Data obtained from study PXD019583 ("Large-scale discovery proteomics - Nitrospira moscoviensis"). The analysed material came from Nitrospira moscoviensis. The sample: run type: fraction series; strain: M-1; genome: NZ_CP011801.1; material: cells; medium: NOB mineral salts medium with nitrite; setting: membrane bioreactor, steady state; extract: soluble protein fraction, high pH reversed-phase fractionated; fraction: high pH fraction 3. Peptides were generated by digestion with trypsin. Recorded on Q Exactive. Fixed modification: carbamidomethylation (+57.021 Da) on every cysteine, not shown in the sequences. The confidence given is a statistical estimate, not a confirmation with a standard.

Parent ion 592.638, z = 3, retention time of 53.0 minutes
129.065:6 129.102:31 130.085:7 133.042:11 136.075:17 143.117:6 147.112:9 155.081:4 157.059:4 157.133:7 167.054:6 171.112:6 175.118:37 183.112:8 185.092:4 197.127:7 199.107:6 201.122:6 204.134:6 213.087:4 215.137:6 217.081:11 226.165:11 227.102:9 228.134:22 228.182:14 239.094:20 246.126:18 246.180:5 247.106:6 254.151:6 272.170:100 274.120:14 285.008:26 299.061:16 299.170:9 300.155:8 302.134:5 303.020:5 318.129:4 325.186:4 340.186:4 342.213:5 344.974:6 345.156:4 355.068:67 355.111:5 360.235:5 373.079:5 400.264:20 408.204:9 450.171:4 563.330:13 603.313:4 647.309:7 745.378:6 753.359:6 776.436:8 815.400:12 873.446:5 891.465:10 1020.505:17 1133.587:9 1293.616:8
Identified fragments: 175.12: y1 +R, 400.26: y3 +PK, 563.33: y4 +Y, 776.44: y6 +NV, 891.47: y7 +D, 1020.51: y8 +E, 1133.59: y9 +I, 1293.62: y10 +C, 647.31: y10^2+, 129.07: b2 +AG, 228.13: b3 +V, 299.17: b4 +A, 873.45: y7-18, 345.16: int. AIC, 133.04: imm C(cam), 136.08: imm Y
Match: AGVAAICIEDNVYPKR [almost certain, 99%]
Modifications: only the fixed ones | Elemental formula: C77H126N22O24S | Bonds covered: 11 of 15 | Source protein: Phosphoenolpyruvate mutase (pepM, A0A0K2G853) | Position in protein: 103-118 | Organism: Nitrospira moscoviensis